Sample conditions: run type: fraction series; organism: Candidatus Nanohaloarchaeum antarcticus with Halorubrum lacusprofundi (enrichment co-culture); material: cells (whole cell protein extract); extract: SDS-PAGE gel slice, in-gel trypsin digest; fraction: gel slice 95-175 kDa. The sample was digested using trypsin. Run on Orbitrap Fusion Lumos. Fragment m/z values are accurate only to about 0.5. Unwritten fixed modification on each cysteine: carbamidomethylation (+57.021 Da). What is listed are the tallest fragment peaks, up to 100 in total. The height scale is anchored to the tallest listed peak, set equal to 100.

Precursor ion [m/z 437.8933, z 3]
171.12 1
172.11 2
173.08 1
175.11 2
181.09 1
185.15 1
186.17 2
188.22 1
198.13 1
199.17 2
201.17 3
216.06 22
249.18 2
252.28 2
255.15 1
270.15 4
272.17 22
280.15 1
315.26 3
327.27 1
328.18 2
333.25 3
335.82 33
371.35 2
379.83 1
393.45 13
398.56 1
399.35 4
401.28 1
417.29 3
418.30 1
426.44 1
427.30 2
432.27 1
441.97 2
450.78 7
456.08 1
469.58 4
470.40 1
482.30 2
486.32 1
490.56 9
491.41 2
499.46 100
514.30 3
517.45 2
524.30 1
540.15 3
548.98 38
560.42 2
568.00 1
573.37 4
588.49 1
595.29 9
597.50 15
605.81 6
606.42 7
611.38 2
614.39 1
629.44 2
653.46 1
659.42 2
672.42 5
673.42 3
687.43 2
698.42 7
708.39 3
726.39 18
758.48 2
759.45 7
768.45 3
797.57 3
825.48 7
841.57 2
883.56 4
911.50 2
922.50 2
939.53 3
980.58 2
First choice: TNVPDDLREPR (prob. 99%)
Modified residues: none
Molecular formula: C54H90N18O20
Intensity explained: 58%
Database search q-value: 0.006
Residues the ladder does not order: L7-R8
Labelled peaks:
  499.46 y8++
  548.98 y9++
  335.82 y5++
  272.17 y2
  216.06 b2
  393.45 y6++
  490.56 y8-H2O++ or y8-NH3++
  450.78 y7++
  605.81 y10++
  315.26 b3
  201.17 y3++
  175.11 y1
  199.17 b2-NH3